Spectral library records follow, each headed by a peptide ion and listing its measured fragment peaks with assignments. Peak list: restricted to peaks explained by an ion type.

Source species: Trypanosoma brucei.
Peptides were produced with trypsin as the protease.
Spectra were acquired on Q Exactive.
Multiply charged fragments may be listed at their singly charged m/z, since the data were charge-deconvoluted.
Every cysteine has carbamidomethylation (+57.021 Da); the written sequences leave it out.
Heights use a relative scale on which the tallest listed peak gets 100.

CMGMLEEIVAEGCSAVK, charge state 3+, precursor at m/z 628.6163
	{964.388, 15} b8+
	{920.449, 24} y9+
	{851.309, 57} b7+
	{821.382, 100} y8+
	{750.346, 51} y7+
	{722.271, 16} b6+
	{621.303, 64} y6+
	{480.141, 12} b4+
	{404.250, 11} y4+
	{349.100, 15} b3+
	{159.113, 17} y3++
	{147.113, 40} y1+
	{130.087, 27} y1-NH3+
	{129.103, 37} y1-H2O+
	{102.056, 29} immonium E
Confidence: almost certain, 99%

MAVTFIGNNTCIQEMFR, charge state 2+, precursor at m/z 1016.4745
	{1629.754, 10} y13+
	{1482.683, 29} y12+
	{1369.599, 100} y11+
	{1352.583, 12} y11-NH3+
	{1312.586, 14} y10+
	{1198.528, 14} y9+
	{1084.496, 13} y8+
	{983.444, 14} y7+
	{823.412, 9} y6+
	{710.329, 25} y5+
	{663.349, 3} b6+
	{582.270, 13} y4+
	{550.272, 8} b5+
	{532.255, 12} b5-H2O+
	{522.272, 3} a5+
	{453.227, 12} y3+
	{419.228, 5} int(AVTF)
	{403.199, 13} b4+
	{385.190, 15} b4-H2O+
	{362.206, 3} int(TFI)
	{322.188, 9} y2+
	{302.154, 12} b3+
	{272.159, 6} int(AVT)
	{261.158, 3} int(FI)
	{254.151, 6} int(AVT-H2O)
	{249.124, 14} int(TF)
	{233.165, 4} int(FI-CO)
	{221.129, 7} int(TF-CO)
	{203.085, 27} b2+
	{201.124, 6} int(VT)
	{175.119, 10} y1+
	{175.090, 9} a2+
	{120.081, 9} immonium F
	{104.054, 4} immonium M
	{101.071, 3} immonium Q
Confidence: almost certain, 99%